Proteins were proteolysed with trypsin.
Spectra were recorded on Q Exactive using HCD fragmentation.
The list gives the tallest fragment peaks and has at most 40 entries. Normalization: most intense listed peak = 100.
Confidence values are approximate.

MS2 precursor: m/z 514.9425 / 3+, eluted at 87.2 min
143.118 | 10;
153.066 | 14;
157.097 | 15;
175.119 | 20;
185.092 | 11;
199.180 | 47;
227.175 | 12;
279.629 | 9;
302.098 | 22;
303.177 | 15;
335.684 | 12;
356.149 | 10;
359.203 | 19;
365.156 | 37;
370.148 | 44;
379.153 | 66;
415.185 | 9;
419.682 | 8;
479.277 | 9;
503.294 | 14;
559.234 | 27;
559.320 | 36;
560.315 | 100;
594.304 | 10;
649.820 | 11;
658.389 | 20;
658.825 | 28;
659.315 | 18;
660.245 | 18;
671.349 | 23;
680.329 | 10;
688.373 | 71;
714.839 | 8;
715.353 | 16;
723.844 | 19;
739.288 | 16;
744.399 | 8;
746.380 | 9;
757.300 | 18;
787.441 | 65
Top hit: LLEDDNK[Carbamidomethyl]VTVSPR
Confidence: moderate
Neutral mass: 1541.806 Da
Annotation:
143.118 | 10 n/a;
153.066 | 14 n/a;
157.097 | 15 n/a;
175.119 | 20 y1;
185.092 | 11 n/a;
199.180 | 47 a2;
227.175 | 12 b2;
279.629 | 9 n/a;
302.098 | 22 n/a;
303.177 | 15 n/a;
335.684 | 12 n/a;
356.149 | 10 n/a;
359.203 | 19 y3;
365.156 | 37 n/a;
370.148 | 44 n/a;
379.153 | 66 n/a;
415.185 | 9 n/a;
419.682 | 8 n/a;
479.277 | 9 y8(2+);
503.294 | 14 n/a;
559.234 | 27 n/a;
559.320 | 36 y5;
560.315 | 100 n/a;
594.304 | 10 y10(2+);
649.820 | 11 y11-18(2+);
658.389 | 20 y6;
658.825 | 28 y11(2+);
659.315 | 18 n/a;
660.245 | 18 n/a;
671.349 | 23 n/a;
680.329 | 10 n/a;
688.373 | 71 n/a;
714.839 | 8 n/a;
715.353 | 16 n/a;
723.844 | 19 n/a;
739.288 | 16 n/a;
744.399 | 8 n/a;
746.380 | 9 n/a;
757.300 | 18 n/a;
787.441 | 65 n/a